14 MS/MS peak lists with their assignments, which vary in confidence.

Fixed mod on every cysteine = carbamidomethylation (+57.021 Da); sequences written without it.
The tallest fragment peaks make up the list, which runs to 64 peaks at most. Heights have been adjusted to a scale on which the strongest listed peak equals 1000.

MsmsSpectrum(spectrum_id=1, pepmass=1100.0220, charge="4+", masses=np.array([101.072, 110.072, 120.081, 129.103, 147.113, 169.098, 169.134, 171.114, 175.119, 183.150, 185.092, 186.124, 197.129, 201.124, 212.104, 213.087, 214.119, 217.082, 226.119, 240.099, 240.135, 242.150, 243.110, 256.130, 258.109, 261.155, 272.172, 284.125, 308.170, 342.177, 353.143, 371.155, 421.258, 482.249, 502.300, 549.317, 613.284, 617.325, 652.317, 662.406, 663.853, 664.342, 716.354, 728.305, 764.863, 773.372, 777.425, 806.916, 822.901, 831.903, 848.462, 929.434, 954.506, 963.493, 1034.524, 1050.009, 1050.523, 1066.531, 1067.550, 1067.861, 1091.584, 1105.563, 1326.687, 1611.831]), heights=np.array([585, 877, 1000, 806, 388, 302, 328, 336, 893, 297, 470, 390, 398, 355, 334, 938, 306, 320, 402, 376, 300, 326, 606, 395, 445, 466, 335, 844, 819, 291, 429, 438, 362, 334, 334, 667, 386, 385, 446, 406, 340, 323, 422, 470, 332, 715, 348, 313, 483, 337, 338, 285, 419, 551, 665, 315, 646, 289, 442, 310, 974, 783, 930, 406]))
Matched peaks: 147.113 -> y1, 261.155 -> y2, 502.300 -> y4, 617.325 -> y5, 954.506 -> y8, 1326.687 -> y11, 663.853 -> y11(2+), 1611.831 -> y14, 171.114 -> b2, 308.170 -> b3, 421.258 -> b4, 549.317 -> b5, 662.406 -> b6, 777.425 -> b7, 848.462 -> b8, 963.493 -> b9, 482.249 -> b9(2+), 1034.524 -> b10, 1105.563 -> b11, 129.103 -> y1-H2O, 652.317 -> b13-H3PO4(2+), 716.354 -> b14-H3PO4(2+), 773.372 -> b15-H3PO4(2+), 822.901 -> b16-H3PO4(2+), 185.092 -> internal-PS, 186.124 -> internal-NV-CO, 201.124 -> internal-SL, 213.087 -> internal-PD, 214.119 -> internal-NV, 217.082 -> internal-DT, 226.119 -> internal-PQ, 240.099 -> internal-EQ-H2O, 242.150 -> internal-LQ, 243.110 -> internal-QN, 258.109 -> internal-EQ, 284.125 -> internal-PDA, 342.177 -> internal-QNV, 371.155 -> internal-PDAS, 613.284 -> internal-PDASLE, 101.072 -> imm(Q), 110.072 -> imm(H), 120.081 -> imm(F)
Ranking:
- LGHLQLDADAAS(+79.97)EQNVLPDASLEDTTPSTPQFSHLDQLNK with an M+1 precursor - 0.90

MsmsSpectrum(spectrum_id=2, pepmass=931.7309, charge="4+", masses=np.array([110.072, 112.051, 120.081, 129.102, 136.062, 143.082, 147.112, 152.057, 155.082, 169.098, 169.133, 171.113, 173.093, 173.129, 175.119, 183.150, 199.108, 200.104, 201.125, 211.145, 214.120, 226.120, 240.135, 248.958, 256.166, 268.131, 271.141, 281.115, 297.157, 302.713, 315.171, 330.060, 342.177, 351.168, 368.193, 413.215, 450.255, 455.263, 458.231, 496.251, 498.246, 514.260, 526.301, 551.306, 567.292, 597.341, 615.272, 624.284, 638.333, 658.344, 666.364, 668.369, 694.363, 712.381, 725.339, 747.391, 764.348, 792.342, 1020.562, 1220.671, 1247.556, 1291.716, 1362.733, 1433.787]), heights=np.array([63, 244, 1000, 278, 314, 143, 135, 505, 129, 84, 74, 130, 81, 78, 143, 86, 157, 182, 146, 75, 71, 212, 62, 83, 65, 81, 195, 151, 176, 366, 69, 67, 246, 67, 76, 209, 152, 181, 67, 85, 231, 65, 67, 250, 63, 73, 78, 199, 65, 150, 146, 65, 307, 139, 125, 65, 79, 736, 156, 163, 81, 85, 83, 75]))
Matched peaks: 147.112 -> y1, 450.255 -> y4, 551.306 -> y5, 1020.562 -> y9, 1220.671 -> y11, 1291.716 -> y12, 1362.733 -> y13, 1433.787 -> y14, 792.342 -> b8, 725.339 -> b15(2+), 129.102 -> y1-H2O, 498.246 -> b6-H3PO4, 694.363 -> b8-H3PO4, 1247.556 -> b13-H2O, 624.284 -> b13-H2O(2+), 747.391 -> b17-H3PO4(2+), 764.348 -> a8, 200.104 -> internal-AAG, 214.120 -> internal-AAA, 256.166 -> internal-IAA, 271.141 -> internal-AAAG
Ranking:
- RSAGGS(+79.97)PVPTSTSIAAATAAAGAAALAAATVNELLTTTTK with an M+2 precursor - 0.80
- RS(+79.97)AGGSPVPTSTSIAAATAAAGAAALAAATVNELLTTTTK with an M+2 precursor - 0.05
Positional isomers that this scan does not fully resolve.

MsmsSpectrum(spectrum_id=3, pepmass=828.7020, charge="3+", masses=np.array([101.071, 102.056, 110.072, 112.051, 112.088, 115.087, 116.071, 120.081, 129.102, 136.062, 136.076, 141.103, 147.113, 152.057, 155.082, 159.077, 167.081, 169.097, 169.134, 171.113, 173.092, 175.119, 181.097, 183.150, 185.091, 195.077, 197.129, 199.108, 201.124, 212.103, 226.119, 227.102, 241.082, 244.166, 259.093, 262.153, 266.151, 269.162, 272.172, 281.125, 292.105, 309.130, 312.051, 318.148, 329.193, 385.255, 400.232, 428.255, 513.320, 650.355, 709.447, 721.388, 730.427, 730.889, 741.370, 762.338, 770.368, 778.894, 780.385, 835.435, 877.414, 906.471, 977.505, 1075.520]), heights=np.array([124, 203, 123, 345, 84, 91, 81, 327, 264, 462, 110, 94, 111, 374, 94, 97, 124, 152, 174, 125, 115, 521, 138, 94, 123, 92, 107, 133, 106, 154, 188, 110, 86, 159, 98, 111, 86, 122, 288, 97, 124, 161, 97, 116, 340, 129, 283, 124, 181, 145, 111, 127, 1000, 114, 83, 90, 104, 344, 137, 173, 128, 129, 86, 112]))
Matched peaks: 175.119 -> y1, 650.355 -> y6, 721.388 -> y7, 835.435 -> y8, 906.471 -> y9, 977.505 -> y10, 159.077 -> b2, 329.193 -> y3-H2O, 266.151 -> y5-H2O(2+), 269.162 -> b3-H2O, 102.056 -> imm(E), 112.088 -> imm(R-NH3), 120.081 -> imm(F)
Ranking:
- ASKPST(+79.97)PATGT(+79.97)FAEAANATTTTAR with an M+1 precursor - 0.25
- ASKPS(+79.97)T(+79.97)PATGTFAEAANATTTTAR with an M+1 precursor - 0.20
- ASKPST(+79.97)PAT(+79.97)GTFAEAANATTTTAR with an M+1 precursor - 0.10
- ASKPS(+79.97)TPATGT(+79.97)FAEAANATTTTAR with an M+1 precursor - 0.10
Positional isomers that this scan does not fully resolve.

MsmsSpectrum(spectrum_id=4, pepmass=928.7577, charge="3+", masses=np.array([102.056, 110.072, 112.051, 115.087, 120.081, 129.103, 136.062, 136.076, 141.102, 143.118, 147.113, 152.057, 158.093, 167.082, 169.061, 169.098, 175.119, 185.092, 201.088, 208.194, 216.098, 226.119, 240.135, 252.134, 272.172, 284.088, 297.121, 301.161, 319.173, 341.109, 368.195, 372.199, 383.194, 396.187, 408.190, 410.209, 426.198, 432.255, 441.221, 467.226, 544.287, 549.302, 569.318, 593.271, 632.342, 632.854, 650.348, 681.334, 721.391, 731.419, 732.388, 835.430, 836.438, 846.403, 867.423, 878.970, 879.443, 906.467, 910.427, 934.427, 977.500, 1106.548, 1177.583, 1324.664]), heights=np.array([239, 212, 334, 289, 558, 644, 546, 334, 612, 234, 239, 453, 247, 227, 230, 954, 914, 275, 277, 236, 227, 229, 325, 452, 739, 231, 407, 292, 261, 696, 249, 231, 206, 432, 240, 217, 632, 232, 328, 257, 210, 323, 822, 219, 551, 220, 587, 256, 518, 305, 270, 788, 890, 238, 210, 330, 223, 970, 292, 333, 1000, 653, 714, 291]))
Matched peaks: 175.119 -> y1, 549.302 -> y5, 650.348 -> y6, 721.391 -> y7, 835.430 -> y8, 906.467 -> y9, 977.500 -> y10, 1106.548 -> y11, 1177.583 -> y12, 1324.664 -> y13, 301.161 -> b3, 372.199 -> b4, 426.198 -> b8(2+), 158.093 -> y1-NH3, 632.342 -> y6-H2O, 867.423 -> y18-H2O(2+), 441.221 -> b5-H3PO4, 569.318 -> b6-H3PO4, 934.427 -> b9-H3PO4, 141.102 -> internal-PA-CO, 167.082 -> internal-PS-H2O, 169.098 -> internal-PA, 185.092 -> internal-PS, 201.088 -> internal-AE, 102.056 -> imm(E), 120.081 -> imm(F), 836.438 -> y8 isotope
Ranking:
- SGRAS(+79.97)KPST(+79.97)PATGTFAEAANATTTTAR with an M+1 precursor - 0.50
- SGRAS(+79.97)KPS(+79.97)TPATGTFAEAANATTTTAR with an M+1 precursor - 0.20
- SGRAS(+79.97)KPSTPAT(+79.97)GTFAEAANATTTTAR with an M+1 precursor - 0.10
- S(+79.97)GRASKPST(+79.97)PATGTFAEAANATTTTAR with an M+1 precursor - 0.05
Positional isomers that this scan does not fully resolve.

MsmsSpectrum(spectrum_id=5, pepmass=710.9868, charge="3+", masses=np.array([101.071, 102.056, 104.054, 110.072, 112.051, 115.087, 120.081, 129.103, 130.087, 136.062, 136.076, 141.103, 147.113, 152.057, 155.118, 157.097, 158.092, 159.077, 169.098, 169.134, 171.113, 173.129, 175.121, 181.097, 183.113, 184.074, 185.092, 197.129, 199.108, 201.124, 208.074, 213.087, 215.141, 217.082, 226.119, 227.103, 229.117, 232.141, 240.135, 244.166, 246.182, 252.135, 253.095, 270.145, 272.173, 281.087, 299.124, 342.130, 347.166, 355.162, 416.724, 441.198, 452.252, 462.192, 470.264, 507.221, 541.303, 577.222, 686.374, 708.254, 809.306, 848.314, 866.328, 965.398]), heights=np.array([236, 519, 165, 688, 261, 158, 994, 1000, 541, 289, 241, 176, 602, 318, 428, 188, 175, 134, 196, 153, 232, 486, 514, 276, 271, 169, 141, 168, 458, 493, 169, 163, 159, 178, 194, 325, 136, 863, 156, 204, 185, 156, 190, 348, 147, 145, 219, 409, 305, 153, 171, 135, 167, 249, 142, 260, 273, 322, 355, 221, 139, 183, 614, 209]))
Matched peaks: 175.121 -> y1, 232.141 -> y2, 347.166 -> y3, 462.192 -> y4, 577.222 -> y5, 708.254 -> y6, 809.306 -> y7, 866.328 -> y8, 965.398 -> y9, 201.124 -> b2, 158.092 -> y1-NH3, 848.314 -> y8-H2O, 183.113 -> b2-H2O, 270.145 -> b3-H3PO4, 470.264 -> b5-H3PO4, 541.303 -> b6-H3PO4, 173.129 -> a2, 102.056 -> imm(E), 104.054 -> imm(M)
Ranking:
- SIS(+79.97)SLAPTISEVGTMDDDGR - 0.40
- SISS(+79.97)LAPTISEVGTMDDDGR - 0.25
- SISSLAPTIS(+79.97)EVGTMDDDGR - 0.10
- S(+79.97)ISSLAPTISEVGTMDDDGR - 0.05
Positional isomers that this scan does not fully resolve.

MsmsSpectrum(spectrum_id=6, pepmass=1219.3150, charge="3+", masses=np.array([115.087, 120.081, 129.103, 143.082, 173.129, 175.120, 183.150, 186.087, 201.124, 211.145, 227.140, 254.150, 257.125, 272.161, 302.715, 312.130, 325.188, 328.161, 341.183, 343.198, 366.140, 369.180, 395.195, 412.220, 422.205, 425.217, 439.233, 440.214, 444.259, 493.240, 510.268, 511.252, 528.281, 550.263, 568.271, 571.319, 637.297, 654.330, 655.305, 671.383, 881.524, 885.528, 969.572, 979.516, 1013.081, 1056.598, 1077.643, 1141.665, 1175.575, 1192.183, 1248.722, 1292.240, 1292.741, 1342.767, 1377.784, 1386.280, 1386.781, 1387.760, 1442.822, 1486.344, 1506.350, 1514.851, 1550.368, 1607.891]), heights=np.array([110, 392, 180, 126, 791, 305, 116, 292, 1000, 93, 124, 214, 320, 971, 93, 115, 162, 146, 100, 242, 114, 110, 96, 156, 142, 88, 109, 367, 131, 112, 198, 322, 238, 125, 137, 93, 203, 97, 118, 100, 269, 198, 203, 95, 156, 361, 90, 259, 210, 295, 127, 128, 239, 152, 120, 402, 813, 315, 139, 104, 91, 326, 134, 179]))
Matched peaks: 175.120 -> y1, 655.305 -> y5, 328.161 -> y5(2+), 979.516 -> y9, 201.124 -> b2, 272.161 -> b3, 343.198 -> b4, 528.281 -> b6, 444.259 -> y4-H3PO4, 637.297 -> y5-H2O, 671.383 -> y7-H3PO4, 881.524 -> y9-H3PO4, 1077.643 -> y11-H3PO4, 885.528 -> y17-H3PO4(2+), 969.572 -> y19-H3PO4(2+), 1013.081 -> y20-H3PO4(2+), 1056.598 -> y21-H3PO4(2+), 1141.665 -> y23-H3PO4(2+), 1192.183 -> y24-H3PO4(2+), 1248.722 -> y25-H3PO4(2+), 1292.240 -> y26-H3PO4(2+), 1342.767 -> y27-H3PO4(2+), 1386.280 -> y28-H3PO4(2+), 1442.822 -> y29-H3PO4(2+), 1486.344 -> y30-H3PO4(2+), 1514.851 -> y31-H3PO4(2+), 1550.368 -> y32-H3PO4(2+), 254.150 -> b3-H2O, 325.188 -> b4-H2O, 439.233 -> b5-H2O, 440.214 -> b5-NH3, 510.268 -> b6-H2O, 511.252 -> b6-NH3, 568.271 -> b7-NH3, 654.330 -> b8-H2O, 173.129 -> a2, 115.087 -> internal-AA-CO, 143.082 -> internal-AA, 183.150 -> internal-PI-CO, 186.087 -> internal-AN, 211.145 -> internal-PI, 257.125 -> internal-AAN, 1292.741 -> y26-H3PO4(2+) isotope, 1386.781 -> y28-H3PO4(2+) isotope
Ranking:
- SLAANAGSISTSLTGISSPAPIRPTQPVPIGGIS(+79.97)LSR with an M+2 precursor - 0.65
- SLAANAGSISTSLTGISSPAPIRPTQPVPIGGISLS(+79.97)R with an M+2 precursor - 0.30
Positional isomers that this scan does not fully resolve.

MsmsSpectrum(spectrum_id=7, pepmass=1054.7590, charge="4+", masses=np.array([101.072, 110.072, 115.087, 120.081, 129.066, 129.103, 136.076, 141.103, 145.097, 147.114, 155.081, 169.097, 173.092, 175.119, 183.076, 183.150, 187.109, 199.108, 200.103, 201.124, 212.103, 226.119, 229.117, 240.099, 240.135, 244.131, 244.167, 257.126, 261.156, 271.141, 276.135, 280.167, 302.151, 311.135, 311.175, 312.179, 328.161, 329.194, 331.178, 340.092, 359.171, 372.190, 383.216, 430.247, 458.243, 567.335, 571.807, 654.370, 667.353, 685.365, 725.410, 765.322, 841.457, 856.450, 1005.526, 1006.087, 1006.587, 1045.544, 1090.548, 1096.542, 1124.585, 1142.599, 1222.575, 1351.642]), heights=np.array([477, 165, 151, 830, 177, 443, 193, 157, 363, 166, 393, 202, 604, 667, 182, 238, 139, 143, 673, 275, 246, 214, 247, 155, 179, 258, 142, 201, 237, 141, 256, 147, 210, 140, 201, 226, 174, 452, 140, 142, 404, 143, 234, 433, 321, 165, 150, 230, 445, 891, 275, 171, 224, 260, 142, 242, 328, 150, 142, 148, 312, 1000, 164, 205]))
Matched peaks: 175.119 -> y1, 329.194 -> y3, 685.365 -> y7, 841.457 -> y9, 1045.544 -> y11, 1142.599 -> y12, 571.807 -> y12(2+), 340.092 -> b3, 200.103 -> y4-NH3(2+), 667.353 -> y7-H2O, 1124.585 -> y12-H2O, 302.151 -> internal-PGF, 311.175 -> internal-PNV, 328.161 -> internal-QAQ, 359.171 -> internal-PGFG, 458.243 -> internal-PGFGV, 101.072 -> imm(Q), 110.072 -> imm(H), 120.081 -> imm(F), 136.076 -> imm(Y)
Ranking:
- TGT(+79.97)PNVYNPHIPIDHSLEYQFQAQQIPGFGVPTASPGR with an M+2 precursor - 0.30
- T(+79.97)GTPNVYNPHIPIDHSLEYQFQAQQIPGFGVPTASPGR with an M+2 precursor - 0.05
Positional isomers that this scan does not fully resolve.

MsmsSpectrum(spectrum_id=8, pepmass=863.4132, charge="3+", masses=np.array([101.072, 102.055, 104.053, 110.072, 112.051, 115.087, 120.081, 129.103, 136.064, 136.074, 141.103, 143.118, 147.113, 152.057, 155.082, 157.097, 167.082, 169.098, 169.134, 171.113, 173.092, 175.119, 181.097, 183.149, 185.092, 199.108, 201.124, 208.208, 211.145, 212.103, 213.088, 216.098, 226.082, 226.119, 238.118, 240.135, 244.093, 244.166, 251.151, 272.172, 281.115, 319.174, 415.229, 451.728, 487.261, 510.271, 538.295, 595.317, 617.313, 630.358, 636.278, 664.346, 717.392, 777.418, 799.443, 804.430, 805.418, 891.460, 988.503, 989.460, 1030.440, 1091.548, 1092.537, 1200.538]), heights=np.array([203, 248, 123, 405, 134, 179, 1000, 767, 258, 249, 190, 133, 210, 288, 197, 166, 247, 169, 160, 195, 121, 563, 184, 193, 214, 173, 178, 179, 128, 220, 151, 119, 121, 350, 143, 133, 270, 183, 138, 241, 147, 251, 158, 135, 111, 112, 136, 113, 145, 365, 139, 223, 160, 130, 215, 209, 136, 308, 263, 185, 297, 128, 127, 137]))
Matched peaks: 175.119 -> y1, 319.174 -> y3, 630.358 -> y6, 717.392 -> y7, 804.430 -> y8, 891.460 -> y9, 988.503 -> y10, 595.317 -> b6, 510.271 -> b10(2+), 617.313 -> b12(2+), 415.229 -> y4-NH3, 226.119 -> b3-H2O, 451.728 -> b9-H2O(2+), 115.087 -> a2, 101.072 -> imm(Q), 110.072 -> imm(H)
Ranking:
- AATTLHHSTVVDQAS(+79.97)PSSSPTIGSR with an M+1 precursor - 0.90

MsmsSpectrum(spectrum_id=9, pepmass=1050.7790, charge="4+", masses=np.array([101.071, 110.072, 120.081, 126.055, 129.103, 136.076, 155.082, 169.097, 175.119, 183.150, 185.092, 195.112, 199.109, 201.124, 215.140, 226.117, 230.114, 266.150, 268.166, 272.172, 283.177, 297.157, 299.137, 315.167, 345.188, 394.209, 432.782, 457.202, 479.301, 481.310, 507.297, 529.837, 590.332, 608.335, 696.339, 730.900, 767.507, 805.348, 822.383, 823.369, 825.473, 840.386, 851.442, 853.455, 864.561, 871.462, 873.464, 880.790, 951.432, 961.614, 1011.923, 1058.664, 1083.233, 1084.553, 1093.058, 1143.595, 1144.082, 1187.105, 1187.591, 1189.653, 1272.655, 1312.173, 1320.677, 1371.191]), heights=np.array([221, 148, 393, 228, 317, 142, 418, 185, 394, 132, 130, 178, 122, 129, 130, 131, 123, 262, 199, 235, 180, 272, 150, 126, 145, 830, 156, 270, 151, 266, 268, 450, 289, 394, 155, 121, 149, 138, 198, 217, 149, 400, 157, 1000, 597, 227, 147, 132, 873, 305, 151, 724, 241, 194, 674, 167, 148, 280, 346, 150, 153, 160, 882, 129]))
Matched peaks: 175.119 -> y1, 1093.058 -> y21(2+), 1143.595 -> y22(2+), 1187.105 -> y23(2+), 1320.677 -> y26(2+), 880.790 -> y26(3+), 1371.191 -> y27(2+), 1083.233 -> y32(3+), 345.188 -> b3, 823.369 -> b7, 951.432 -> b8, 1084.553 -> b21(2+), 1312.173 -> y26-NH3(2+), 805.348 -> b7-H2O, 853.455 -> b8-H3PO4, 730.900 -> b14-H3PO4(2+), 266.150 -> internal-PPA, 268.166 -> internal-PGL, 297.157 -> internal-PAQ, 315.167 -> internal-SGLG, 394.209 -> internal-QPPA, 507.297 -> internal-PPAQL, 101.071 -> imm(Q), 120.081 -> imm(F)
Ranking:
- SRTPS(+79.97)TLQPPAQLTPGLSTPGNTAPERPTSGLGLESFAQR with an M+2 precursor - 0.50
- SRTPST(+79.97)LQPPAQLTPGLSTPGNTAPERPTSGLGLESFAQR with an M+2 precursor - 0.25
- SRT(+79.97)PSTLQPPAQLTPGLSTPGNTAPERPTSGLGLESFAQR with an M+2 precursor - 0.05
Positional isomers that this scan does not fully resolve.

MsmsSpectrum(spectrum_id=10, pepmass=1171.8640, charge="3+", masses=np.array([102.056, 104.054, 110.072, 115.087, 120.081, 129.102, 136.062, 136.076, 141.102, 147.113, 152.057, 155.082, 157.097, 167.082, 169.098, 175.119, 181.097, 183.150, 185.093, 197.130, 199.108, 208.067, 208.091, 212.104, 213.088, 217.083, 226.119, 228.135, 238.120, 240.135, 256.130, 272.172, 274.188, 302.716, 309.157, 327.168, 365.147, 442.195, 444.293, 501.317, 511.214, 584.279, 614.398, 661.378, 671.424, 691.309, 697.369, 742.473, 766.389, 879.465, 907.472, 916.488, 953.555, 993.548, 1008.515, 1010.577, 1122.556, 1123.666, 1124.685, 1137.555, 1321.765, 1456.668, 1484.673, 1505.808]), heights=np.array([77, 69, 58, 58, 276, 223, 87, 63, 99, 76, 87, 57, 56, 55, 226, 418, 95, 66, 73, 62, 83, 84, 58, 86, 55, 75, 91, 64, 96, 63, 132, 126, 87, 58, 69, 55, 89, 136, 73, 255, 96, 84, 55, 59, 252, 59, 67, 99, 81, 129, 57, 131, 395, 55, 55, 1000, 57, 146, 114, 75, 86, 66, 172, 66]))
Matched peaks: 175.119 -> y1, 274.188 -> y2, 444.293 -> y4, 501.317 -> y5, 614.398 -> y6, 671.424 -> y7, 953.555 -> y10, 1010.577 -> y11, 1123.666 -> y12, 1321.765 -> y14, 661.378 -> y14(2+), 217.083 -> b2, 584.279 -> b5, 697.369 -> b6, 993.548 -> y11-NH3, 1505.808 -> y16-H3PO4, 916.488 -> y20-H3PO4(2+), 766.389 -> b7-H3PO4, 879.465 -> b8-H3PO4, 1008.515 -> b9-H3PO4, 1137.555 -> b10-H3PO4, 1484.673 -> b13-H3PO4, 141.102 -> internal-PA-CO, 155.082 -> internal-GP, 169.098 -> internal-PA, 181.097 -> internal-PT-H2O, 199.108 -> internal-PT, 212.104 -> internal-NP, 228.135 -> internal-GLG, 238.120 -> internal-PAS-H2O, 256.130 -> internal-PAS, 327.168 -> internal-PASA, 442.195 -> internal-PASAD, 102.056 -> imm(E), 104.054 -> imm(M)
Ranking:
- SENPRIS(+79.97)IEESMEPASADS(+79.97)PTLGPNAGLGGLVR with an M+2 precursor - 0.90
- SENPRIS(+79.97)IEESMEPAS(+79.97)ADSPTLGPNAGLGGLVR with an M+2 precursor - 0.05
Positional isomers that this scan does not fully resolve.

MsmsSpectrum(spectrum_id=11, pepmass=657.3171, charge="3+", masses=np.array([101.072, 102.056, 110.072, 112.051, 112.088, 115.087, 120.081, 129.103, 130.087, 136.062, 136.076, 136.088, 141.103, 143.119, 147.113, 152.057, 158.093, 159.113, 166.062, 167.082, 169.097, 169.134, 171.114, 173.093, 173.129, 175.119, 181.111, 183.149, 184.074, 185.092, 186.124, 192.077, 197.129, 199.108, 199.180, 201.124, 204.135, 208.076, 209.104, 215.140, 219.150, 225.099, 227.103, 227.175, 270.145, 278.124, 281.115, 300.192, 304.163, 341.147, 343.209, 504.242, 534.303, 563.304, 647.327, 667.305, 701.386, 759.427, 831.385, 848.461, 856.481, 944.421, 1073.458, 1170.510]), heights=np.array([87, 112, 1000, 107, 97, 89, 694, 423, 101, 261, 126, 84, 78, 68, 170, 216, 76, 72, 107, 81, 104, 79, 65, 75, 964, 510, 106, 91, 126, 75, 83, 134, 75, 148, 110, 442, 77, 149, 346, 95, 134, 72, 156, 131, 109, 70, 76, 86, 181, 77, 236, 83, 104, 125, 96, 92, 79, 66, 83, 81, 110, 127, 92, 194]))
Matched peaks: nothing assigned
Ranking: unidentified

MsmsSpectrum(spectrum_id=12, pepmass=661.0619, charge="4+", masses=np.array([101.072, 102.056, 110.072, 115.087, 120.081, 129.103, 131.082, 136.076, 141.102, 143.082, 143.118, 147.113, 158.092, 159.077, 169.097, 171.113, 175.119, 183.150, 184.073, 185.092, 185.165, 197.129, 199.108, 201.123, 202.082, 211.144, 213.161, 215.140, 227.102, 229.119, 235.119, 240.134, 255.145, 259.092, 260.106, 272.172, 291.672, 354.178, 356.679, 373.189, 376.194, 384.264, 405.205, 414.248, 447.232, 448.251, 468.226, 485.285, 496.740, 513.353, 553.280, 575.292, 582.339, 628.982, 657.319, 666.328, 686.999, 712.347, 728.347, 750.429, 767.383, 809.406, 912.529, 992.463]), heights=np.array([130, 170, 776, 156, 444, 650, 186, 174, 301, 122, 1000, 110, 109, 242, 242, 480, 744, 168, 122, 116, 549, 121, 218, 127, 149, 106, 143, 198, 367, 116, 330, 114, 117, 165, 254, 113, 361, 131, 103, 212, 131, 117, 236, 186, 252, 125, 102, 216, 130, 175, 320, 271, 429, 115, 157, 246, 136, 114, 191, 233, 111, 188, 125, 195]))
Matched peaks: 175.119 -> y1, 376.194 -> y4, 447.232 -> y5, 575.292 -> y6, 712.347 -> y7, 356.679 -> y7(2+), 809.406 -> y8, 405.205 -> y8(2+), 171.113 -> b2, 158.092 -> y1-NH3, 468.226 -> y10-H3PO4(2+), 992.463 -> y11-H3PO4, 496.740 -> y11-H3PO4(2+), 553.280 -> y12-H3PO4(2+), 666.328 -> y14-H3PO4(2+), 354.178 -> b4-H2O, 143.118 -> a2, 184.073 -> internal-GSG-H2O, 202.082 -> internal-GSG, 101.072 -> imm(Q), 102.056 -> imm(E), 110.072 -> imm(H)
Ranking:
- AVNSLPHDHGLAPEIGGS(+79.97)PHQAGSGR - 0.90

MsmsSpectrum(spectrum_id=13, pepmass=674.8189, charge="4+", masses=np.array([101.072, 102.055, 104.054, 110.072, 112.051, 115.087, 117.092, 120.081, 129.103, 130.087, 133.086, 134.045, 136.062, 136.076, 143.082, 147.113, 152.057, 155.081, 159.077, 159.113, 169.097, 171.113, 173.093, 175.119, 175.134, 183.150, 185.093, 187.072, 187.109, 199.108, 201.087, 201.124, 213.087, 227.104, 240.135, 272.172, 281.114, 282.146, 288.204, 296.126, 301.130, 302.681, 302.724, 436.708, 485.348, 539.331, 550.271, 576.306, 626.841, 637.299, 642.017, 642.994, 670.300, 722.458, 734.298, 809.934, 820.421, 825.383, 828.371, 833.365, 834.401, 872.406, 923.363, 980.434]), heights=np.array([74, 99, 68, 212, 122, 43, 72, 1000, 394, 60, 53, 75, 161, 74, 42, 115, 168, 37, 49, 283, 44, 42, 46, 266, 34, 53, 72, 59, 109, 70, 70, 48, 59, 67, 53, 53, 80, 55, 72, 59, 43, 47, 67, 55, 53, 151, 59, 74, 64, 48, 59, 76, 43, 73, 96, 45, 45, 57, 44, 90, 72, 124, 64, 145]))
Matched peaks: 147.113 -> y1, 485.348 -> y4, 734.298 -> b6, 833.365 -> b7, 980.434 -> b8, 129.103 -> y1-H2O, 130.087 -> y1-NH3, 722.458 -> y7-H3PO4, 301.130 -> b5-H2O(2+), 670.300 -> b6-CH4SO, 282.146 -> internal-PPS, 102.055 -> imm(E), 104.054 -> imm(M), 120.081 -> imm(F)
Ranking:
- MM(+15.99)SRPDVFPPSPESAETPAS(+79.97)PLKK with an M+1 precursor - 0.55
- M(+15.99)MSRPDVFPPSPESAETPAS(+79.97)PLKK with an M+1 precursor - 0.25
Positional isomers that this scan does not fully resolve.

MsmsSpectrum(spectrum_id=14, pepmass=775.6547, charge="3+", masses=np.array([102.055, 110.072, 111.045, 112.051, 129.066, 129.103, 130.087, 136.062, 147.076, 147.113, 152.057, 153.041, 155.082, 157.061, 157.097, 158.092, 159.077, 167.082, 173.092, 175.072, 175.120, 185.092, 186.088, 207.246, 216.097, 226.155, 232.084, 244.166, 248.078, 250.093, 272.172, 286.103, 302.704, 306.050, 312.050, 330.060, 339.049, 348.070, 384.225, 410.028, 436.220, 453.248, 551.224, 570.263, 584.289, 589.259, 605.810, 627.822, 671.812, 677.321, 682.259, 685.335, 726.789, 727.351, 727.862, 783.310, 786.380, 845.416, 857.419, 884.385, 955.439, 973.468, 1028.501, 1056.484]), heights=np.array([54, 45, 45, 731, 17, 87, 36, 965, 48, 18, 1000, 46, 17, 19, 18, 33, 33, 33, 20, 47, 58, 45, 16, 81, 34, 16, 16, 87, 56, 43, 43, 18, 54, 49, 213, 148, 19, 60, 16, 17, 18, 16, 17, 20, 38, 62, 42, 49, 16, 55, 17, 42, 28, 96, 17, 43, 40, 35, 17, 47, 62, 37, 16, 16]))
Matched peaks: 147.113 -> y1, 244.166 -> y2, 175.072 -> b2, 589.259 -> b5, 955.439 -> b9, 1056.484 -> b10, 671.812 -> b13(2+), 129.103 -> y1-H2O, 130.087 -> y1-NH3, 226.155 -> y2-H2O, 157.097 -> y3-H3PO4(2+), 384.225 -> y4-H3PO4, 551.224 -> y5-H3PO4, 682.259 -> y6-H3PO4, 783.310 -> y7-H3PO4, 157.061 -> b2-H2O, 286.103 -> b3-H2O, 570.263 -> b11-H2O(2+), 147.076 -> a2, 1028.501 -> a10, 102.055 -> imm(E)
Ranking:
- SSEERPPTATTNATTMS(+79.97)AS(+79.97)PK with an M+1 precursor - 0.80
- SSEERPPTATTNATT(+79.97)MSAS(+79.97)PK with an M+1 precursor - 0.05
Positional isomers that this scan does not fully resolve.

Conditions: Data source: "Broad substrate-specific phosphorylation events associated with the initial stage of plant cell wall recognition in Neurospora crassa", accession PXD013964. The material is from Neurospora crassa. The protease here was trypsin. These spectra were measured on Q Exactive.